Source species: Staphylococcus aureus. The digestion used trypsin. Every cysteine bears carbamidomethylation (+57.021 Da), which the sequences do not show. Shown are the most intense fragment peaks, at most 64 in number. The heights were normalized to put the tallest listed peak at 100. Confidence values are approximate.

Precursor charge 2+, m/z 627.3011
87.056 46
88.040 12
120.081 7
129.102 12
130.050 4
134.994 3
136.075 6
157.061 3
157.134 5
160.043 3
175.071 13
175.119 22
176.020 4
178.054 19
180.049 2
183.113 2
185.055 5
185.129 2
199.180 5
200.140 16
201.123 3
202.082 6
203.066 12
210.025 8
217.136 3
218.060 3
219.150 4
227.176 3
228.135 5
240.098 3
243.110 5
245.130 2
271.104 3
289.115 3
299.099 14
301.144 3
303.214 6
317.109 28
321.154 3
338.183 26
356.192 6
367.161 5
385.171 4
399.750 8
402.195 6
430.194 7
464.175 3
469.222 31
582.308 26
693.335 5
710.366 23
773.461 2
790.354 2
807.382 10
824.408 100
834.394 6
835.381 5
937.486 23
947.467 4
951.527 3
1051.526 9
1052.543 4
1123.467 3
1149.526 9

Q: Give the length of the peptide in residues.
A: 10 residues long.

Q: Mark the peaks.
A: N immonium (87.056), a1 (88.040), Y immonium (136.075), a2 (175.071), y1 (175.119), b2-H2O (185.055), internal-NI-CO (200.140), internal-SN (202.082), b2 (203.066), internal-LM-CO (217.136), internal-NI (228.135), internal-NQ (243.110), internal-LM (245.130), a3 (289.115), b3-H2O (299.099), b3 (317.109), y2-NH3 (321.154), y2 (338.183), internal-INQ (356.192), a4 (402.195), b4 (430.194), y3 (469.222), y4 (582.308), y5-NH3 (693.335), y5 (710.366), y6-NH3 (807.382), y6 (824.408), y7 (937.486)

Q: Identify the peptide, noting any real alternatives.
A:
1. DSNINQLMYR - 99%

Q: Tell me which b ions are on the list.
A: b2, b3 and b4.

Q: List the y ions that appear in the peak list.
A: y1, y2, y3, y4, y5, y6 and y7.

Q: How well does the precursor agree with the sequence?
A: That is an error of +0.5 ppm, since the calculated m/z is 627.3008.

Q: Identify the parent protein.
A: Putative long chain fatty acid-CoA ligase VraA (A0A5A4RFE3), residues 778 to 787 (not unique: other genes encoding it, 24).